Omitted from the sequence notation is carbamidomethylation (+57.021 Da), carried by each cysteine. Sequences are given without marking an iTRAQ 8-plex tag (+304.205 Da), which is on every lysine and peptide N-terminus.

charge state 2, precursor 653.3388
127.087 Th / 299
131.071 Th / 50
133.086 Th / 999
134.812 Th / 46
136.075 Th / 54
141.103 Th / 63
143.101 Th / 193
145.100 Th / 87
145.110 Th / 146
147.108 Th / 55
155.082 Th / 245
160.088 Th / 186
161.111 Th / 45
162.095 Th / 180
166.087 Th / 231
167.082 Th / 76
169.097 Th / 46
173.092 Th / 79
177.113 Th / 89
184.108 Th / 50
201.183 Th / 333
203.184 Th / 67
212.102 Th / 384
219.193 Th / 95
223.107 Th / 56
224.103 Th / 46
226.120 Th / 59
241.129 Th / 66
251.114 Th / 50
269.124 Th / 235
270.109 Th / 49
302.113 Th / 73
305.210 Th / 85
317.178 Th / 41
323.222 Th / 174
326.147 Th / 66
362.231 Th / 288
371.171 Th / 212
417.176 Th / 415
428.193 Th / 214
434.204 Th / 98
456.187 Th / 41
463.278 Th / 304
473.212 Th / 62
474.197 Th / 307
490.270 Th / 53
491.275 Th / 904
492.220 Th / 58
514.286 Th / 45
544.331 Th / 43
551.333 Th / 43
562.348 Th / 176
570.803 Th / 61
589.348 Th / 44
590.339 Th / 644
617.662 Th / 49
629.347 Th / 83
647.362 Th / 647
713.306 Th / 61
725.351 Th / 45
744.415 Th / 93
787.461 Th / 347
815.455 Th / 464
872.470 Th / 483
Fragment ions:
166.087,y1
223.107,y2
434.204,y4
362.231,b1
491.275,b2
590.339,b3
647.362,b4
744.415,b5
815.455,b6
872.470,b7
417.176,y4-NH3
474.197,y5-NH3
629.347,b4-H2O
463.278,a2
562.348,a3
787.461,a6
127.087,internal-GP-CO
141.103,internal-PA-CO
155.082,internal-GP
169.097,internal-PA
184.108,internal-PN-CO
212.102,internal-PN
226.120,internal-GPA
269.124,internal-GPN
305.210,cleaved tag
Likeliest peptide: GEVGPAGPNGF
Certainty: 0.99
Alternatives: -
PTMs: only the fixed ones; Elemental formula: C51[13C]7H88N15[15N]O18; Monoisotopic mass: 1304.6668 Da; Intensity explained: 62%; Cleavages seen: 9 of 10; Protein's organism: Homo sapiens; Cleavage: one end was not made by the enzyme; Residues whose order the peaks leave open: P8-N9

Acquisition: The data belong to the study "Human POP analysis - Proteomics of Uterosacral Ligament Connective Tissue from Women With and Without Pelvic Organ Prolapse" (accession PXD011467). Sample from Homo sapiens. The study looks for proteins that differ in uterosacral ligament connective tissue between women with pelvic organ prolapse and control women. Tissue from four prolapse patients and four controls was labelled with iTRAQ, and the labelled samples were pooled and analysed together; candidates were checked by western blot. Sample conditions: material: uterosacral ligament connective tissue. Protease used: trypsin. Instrument: Q Exactive.